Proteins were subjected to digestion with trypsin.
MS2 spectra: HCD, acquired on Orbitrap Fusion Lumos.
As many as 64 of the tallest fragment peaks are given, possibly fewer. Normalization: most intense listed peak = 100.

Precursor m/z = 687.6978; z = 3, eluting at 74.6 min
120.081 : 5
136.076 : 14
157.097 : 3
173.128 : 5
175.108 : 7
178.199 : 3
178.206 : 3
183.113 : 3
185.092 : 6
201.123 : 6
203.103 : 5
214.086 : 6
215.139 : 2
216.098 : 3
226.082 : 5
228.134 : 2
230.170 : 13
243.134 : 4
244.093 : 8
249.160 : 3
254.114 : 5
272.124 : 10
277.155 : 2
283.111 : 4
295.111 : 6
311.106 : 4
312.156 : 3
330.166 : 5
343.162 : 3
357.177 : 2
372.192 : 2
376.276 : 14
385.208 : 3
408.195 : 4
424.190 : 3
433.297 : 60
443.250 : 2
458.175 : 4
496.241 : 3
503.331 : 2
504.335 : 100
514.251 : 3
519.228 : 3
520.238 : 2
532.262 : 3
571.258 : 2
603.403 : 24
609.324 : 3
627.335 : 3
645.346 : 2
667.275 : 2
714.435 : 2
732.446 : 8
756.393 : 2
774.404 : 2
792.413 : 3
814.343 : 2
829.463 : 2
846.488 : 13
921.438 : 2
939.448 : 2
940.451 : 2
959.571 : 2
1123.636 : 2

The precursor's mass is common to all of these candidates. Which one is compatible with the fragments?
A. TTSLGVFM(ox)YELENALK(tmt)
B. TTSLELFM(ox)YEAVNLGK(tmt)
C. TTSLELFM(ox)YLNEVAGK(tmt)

The answer is TTSLELFM(ox)YLNEVAGK(tmt), option C. For the b and y ions, the match counts are 2 for A, 8 for B and 12 for C.

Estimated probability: 99%
Fragment assignments:
mz,ion
376.276,y_1
433.297,y_2
504.335,y_3
603.403,y_4
732.446,y_5
846.488,y_6
959.571,y_7
203.103,b_2
532.262,b_5
645.346,b_6
792.413,b_7
939.448,b_8
714.435,y_5-H2O
829.463,y_6-NH3
185.092,b_2-H2O
272.124,b_3-H2O
385.208,b_4-H2O
514.251,b_5-H2O
627.335,b_6-H2O
774.404,b_7-H2O
921.438,b_8-H2O
175.108,a_2
173.128,internal-SL-CO
183.113,internal-SL-H2O
201.123,internal-SL
215.139,internal-LE-CO
216.098,internal-NE-CO
226.082,internal-NE-H2O
228.134,internal-LN
243.134,internal-LE
244.093,internal-NE
249.160,internal-YL-CO
277.155,internal-YL
283.111,internal-M(ox)Y-CO
295.111,internal-FM(ox)
311.106,internal-M(ox)Y
312.156,internal-SLE-H2O
330.166,internal-SLE
343.162,internal-NEV
357.177,internal-LNE
408.195,internal-LFM(ox)
424.190,internal-M(ox)YL
443.250,internal-SLEL
458.175,internal-FM(ox)Y
520.238,internal-YLNE
571.258,internal-LFM(ox)Y
120.081,immonium F
136.076,immonium Y
230.170,tag ion
940.451,b_8 M+1